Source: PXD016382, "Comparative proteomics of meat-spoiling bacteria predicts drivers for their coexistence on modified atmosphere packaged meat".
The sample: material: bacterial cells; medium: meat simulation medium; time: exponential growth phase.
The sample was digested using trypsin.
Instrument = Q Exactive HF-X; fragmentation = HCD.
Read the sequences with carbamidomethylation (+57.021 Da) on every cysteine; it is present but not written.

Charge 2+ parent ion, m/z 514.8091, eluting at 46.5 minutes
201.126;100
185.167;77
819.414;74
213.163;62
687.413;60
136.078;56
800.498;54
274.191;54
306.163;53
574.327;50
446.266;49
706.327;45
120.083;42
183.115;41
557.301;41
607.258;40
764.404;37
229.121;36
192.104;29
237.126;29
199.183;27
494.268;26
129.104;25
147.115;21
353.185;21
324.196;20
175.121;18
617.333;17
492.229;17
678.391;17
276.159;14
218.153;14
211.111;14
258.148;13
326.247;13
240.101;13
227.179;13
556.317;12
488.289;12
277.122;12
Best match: EVLLQGLEK (0.99)
Backbone bonds with an ion: 6 of 8 | Precursor neutral mass: 1027.604 Da | Residues the ladder does not order: E1-V2, G6-L7
Fragment annotation: 129.104: y1-H2O, 147.115: y1, 201.126: a2, 211.111: b2-H2O, 229.121: b2, 258.148: y2-H2O, 276.159: y2, 324.196: b3-H2O, 326.247: internal-VLL, 446.266: y4, 556.317: y5-H2O, 557.301: y5-NH3, 574.327: y5, 687.413: y6, 800.498: y7